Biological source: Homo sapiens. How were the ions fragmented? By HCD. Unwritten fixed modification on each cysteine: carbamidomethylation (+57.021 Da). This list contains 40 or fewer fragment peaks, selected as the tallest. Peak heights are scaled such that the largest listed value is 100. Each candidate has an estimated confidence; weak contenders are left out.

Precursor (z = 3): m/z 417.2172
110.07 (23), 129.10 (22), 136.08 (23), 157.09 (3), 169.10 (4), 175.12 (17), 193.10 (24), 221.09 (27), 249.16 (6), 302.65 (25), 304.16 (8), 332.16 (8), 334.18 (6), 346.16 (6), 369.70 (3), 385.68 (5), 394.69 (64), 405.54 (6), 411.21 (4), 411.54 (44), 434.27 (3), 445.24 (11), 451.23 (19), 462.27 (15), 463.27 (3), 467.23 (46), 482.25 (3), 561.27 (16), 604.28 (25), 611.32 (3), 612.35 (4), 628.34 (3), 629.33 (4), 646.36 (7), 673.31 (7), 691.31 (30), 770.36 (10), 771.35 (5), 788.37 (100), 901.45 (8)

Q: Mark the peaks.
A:
- y1, 175.12
- y2, 304.16
- y3, 467.23
- y4, 604.28
- y4^2, 302.65
- y5, 691.31
- y5^2, 346.16
- y6, 788.37
- y6^2, 394.69
- y7, 901.45
- y7^2, 451.23
- y9^2, 561.27
- b4, 462.27
- b6, 646.36
- y5-H2O, 673.31
- y6-H2O, 770.36
- y6-NH3, 771.35
- y6-H2O^2, 385.68
- b2-NH3, 169.10
- b3-NH3, 332.16
- b4-NH3, 445.24
- b6-NH3, 629.33
- parent-H2O^3, 411.21
- parent-NH3^3, 411.54
- int(GY-CO), 193.10
- int(GY), 221.09
- int(GYL), 334.18
- immonium H, 110.07
- immonium Y, 136.08

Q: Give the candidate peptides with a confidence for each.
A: KGYLPSHYER
Estimated confidence: 0.99

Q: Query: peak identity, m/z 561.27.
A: Ion: y9^2. m/z: 561.27. Corresponds to the last 9 residues (GYLPSHYER), charge 2+.